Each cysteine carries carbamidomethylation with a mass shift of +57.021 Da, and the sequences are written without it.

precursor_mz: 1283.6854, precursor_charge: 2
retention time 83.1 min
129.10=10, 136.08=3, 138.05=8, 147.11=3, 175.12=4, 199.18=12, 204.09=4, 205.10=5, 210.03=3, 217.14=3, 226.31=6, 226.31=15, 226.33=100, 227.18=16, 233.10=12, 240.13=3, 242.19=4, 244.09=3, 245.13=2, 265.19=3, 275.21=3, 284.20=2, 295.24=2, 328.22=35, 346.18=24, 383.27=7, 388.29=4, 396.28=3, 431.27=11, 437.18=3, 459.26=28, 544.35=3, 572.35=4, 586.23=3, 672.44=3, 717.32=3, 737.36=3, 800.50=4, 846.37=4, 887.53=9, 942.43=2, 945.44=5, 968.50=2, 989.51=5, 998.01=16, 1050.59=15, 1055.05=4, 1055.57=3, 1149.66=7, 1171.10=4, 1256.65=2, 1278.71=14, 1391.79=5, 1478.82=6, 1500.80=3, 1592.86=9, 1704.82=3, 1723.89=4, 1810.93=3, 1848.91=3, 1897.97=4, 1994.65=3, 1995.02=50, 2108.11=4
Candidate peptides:
1. IITMLPSSMNSIEVYSGANGILKK [high]
Modified residues: none
Formula: C113H192N28O35S2
Calculated mass: 2565.3546 Da
Precursor error: +0.6 ppm
Explained intensity: 61%
Bond coverage: 19 of 23
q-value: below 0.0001
Protein match: 3-hydroxyisobutyrate dehydrogenase, mitochondrial (Hibadh, P29266)
Location: 98-121
Measured neutral mass: 2565.356 Da
Order not fixed by the main ion series: G17-A18, N19-I21
Assigned peaks:
y1 147.11
y2 275.21
y3 388.29
y6 672.44
y8 800.50
y9 887.53
y10 1050.59
y11 1149.66
y12 1278.71
y13 1391.79
y14 1478.82
y15 1592.86
y16 1723.89
y17 1810.93
y18 1897.97
y19 1995.02
y19++ 998.01
y20 2108.11
b2 227.18
b3 328.22
b4 459.26
b5 572.35
y1-H2O 129.10
a2 199.18
a4 431.27
a5 544.35
internal TM-CO 205.10
internal ML-CO 217.14
internal TM 233.10
internal LK 242.19
internal ML 245.13
internal GIL 284.20
internal ITM 346.18
imm(Y) 136.08

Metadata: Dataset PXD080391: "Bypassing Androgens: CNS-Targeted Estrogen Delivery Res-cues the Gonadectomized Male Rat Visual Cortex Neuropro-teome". The sample is from Rattus norvegicus. Visual cortex homogenized in 8 M urea, reduced, alkylated, trypsin digested, C18 cleanup; nanoLC on PepMap Neo C18 with Orbitrap Exploris 480, positive mode, DDA (90 min gradient) and DIA (60 min, variable 8 m/z windows). Recorded for this sample: strain: Brown Norway; material: visual cortex; treatment: orchiectomy. Digestion protease: trypsin. Which instrument? Orbitrap Exploris 480.